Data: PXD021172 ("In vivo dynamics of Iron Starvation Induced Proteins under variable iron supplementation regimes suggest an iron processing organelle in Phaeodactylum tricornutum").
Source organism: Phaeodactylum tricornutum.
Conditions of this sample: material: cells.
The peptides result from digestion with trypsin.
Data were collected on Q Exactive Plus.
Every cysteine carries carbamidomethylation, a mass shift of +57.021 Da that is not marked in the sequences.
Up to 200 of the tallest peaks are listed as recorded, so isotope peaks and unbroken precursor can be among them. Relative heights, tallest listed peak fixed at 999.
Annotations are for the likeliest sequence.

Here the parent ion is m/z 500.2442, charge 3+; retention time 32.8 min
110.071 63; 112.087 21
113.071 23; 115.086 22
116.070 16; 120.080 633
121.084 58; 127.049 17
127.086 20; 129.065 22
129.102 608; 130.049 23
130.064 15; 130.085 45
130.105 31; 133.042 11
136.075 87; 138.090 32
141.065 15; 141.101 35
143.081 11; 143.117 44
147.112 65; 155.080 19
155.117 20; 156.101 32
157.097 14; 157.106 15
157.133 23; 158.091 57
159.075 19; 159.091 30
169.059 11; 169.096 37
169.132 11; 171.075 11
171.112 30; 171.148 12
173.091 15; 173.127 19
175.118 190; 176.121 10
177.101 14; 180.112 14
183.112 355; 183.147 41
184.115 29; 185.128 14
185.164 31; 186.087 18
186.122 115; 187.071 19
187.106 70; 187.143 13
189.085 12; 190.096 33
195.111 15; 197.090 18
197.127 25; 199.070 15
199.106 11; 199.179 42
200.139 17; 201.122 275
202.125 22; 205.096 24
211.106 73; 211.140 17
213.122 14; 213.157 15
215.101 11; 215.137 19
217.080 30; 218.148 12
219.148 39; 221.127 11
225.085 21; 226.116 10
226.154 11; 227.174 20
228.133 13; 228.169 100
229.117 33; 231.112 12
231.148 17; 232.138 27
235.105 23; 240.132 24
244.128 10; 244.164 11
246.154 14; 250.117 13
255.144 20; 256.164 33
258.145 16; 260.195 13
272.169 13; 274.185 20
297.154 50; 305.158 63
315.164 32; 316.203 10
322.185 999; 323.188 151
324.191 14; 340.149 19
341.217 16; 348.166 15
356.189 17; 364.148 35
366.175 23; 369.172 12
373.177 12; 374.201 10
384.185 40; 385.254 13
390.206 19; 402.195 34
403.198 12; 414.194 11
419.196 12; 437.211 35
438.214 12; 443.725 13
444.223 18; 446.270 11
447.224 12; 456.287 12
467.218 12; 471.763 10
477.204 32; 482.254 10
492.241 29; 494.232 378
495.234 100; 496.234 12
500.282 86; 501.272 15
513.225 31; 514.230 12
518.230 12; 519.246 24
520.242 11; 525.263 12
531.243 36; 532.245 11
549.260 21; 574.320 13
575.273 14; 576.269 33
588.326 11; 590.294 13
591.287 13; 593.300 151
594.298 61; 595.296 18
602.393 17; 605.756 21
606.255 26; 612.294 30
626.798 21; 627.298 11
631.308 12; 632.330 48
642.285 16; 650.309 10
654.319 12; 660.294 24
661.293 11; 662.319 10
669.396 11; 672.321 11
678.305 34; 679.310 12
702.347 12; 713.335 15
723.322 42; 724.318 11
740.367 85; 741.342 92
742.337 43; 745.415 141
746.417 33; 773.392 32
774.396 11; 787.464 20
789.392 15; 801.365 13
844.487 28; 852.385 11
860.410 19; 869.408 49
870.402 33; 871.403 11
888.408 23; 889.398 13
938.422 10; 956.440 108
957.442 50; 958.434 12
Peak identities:
112.087	immonium R-NH3
120.080	immonium F
121.084	immonium F iso1
129.102	VG-CO internal
157.097	VG internal
157.106	y1-H2O
158.091	y1-NH3
159.075	EG-CO internal
169.059	EG-H2O internal
175.118	y1
176.121	y1 iso1
186.122	GK internal
187.071	EG internal
189.085	SE-CO internal
199.070	SE-H2O internal
201.122	a2
202.125	a2 iso1
211.106	b2-H2O
217.080	SE internal
229.117	b2
297.154	y5^2+
305.158	y2-NH3
315.164	EGK internal
322.185	y2
323.188	y2 iso1
324.191	y2 iso2
340.149	b3-H2O
364.148	SEF internal
402.195	EGKS internal
403.198	EGKS internal iso1
419.196	y3-H2O
437.211	y3
438.214	y3 iso1
477.204	y4-NH3
492.241	KSEF internal
494.232	y4
495.234	y4 iso1
496.234	y4 iso2
525.263	b5-H2O
576.269	y5-NH3
593.300	y5
612.294	b6-H2O
626.798	y11-H2O^2+
627.298	y11-H2O^2+ iso1
740.367	y6
741.342	b7-H2O
852.385	y7-NH3
869.408	y7
888.408	b8-H2O
938.422	y8-H2O
956.440	y8
957.442	y8 iso1
Peptide call: EVEGKSEFVGDFR
Reliability: confident
Alternative assignments: none
Molecular formula: C66H99N17O23 | Explained intensity: 57% | Cleavages seen: 9 of 12 | Order not fixed by the main ion series: E1-V2, E3-K5